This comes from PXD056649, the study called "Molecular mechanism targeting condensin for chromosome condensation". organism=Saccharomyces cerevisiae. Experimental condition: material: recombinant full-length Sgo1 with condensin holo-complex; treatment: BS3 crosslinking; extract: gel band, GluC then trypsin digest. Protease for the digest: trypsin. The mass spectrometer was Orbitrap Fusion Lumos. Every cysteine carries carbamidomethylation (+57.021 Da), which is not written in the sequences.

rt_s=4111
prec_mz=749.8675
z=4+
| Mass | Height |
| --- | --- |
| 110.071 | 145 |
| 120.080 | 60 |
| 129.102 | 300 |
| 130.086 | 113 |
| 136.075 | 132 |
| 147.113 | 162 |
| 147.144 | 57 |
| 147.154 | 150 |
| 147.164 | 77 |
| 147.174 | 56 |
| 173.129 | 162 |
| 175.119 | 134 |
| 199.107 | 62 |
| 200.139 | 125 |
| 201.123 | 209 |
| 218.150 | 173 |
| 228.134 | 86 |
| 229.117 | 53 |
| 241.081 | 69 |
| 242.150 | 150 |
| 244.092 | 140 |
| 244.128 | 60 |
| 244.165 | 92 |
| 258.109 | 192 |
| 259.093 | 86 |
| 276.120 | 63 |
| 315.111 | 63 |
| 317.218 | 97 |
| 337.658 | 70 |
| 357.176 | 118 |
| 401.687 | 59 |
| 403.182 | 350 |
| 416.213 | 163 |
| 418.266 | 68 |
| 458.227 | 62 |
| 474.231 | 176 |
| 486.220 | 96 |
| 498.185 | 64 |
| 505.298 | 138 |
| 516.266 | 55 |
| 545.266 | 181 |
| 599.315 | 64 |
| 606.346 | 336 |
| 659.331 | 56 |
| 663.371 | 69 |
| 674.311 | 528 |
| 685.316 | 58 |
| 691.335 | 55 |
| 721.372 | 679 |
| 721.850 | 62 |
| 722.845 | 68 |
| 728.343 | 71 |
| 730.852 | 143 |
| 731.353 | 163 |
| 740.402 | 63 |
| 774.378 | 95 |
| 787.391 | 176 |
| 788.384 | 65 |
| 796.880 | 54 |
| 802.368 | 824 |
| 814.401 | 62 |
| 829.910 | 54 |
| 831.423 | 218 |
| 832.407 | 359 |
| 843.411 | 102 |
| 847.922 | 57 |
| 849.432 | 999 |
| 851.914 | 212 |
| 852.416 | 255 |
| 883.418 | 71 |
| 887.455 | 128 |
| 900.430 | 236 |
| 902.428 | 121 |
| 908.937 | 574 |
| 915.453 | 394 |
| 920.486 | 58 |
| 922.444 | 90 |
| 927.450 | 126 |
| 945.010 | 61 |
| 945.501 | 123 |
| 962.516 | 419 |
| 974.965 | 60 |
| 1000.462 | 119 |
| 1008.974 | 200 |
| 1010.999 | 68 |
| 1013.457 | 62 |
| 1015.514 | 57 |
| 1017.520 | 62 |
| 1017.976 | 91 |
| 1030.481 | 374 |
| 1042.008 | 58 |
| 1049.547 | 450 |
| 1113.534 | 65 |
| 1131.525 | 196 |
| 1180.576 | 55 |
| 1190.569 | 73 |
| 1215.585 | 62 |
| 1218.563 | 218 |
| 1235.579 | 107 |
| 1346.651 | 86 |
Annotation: 147.113: y1, 218.150: y2, 317.218: y3, 418.266: y4, 505.298: y5, 606.346: y6, 721.372: y7, 849.432: y8, 962.516: y9, 1049.547: y10, 1180.576: y11, 474.231: b4, 545.266: b5, 674.311: b6, 337.658: b6++, 802.368: b7, 401.687: b7++, 915.453: b8, 458.227: b8++, 1030.481: b9, 1131.525: b10, 1218.563: b11, 1346.651: b12, 730.852: b13++, 787.391: b14++, 851.914: b15++, 908.937: b16++, 1017.976: b18++, 129.102: y1-H2O, 130.086: y1-NH3, 200.139: y2-H2O, 201.123: y2-NH3, 831.423: y8-H2O, 832.407: y8-NH3, 416.213: y8-H2O++, 1013.457: b9-NH3, 721.850: b13-H2O++, 900.430: b16-NH3++, 1008.974: b18-H2O++, 774.378: a7, 887.455: a8, 1190.569: a11, 228.134: internal NL, 229.117: internal ID, 242.150: internal QI, 244.092: internal EN, 258.109: internal EQ, 357.176: internal QID, 486.220: internal EQID, 731.353: b13++ 13C, 852.416: b15++ 13C
Ranking: {"TRSEAEQIDTSKNLENMSIQDTSTVAK": "99%"}
Molecular formula: C121H206N36O50S
Mass error: +0.2 ppm
Intensity explained: 74%
Cleavages seen: 23 of 26
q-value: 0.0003
Protein's organism: Saccharomyces cerevisiae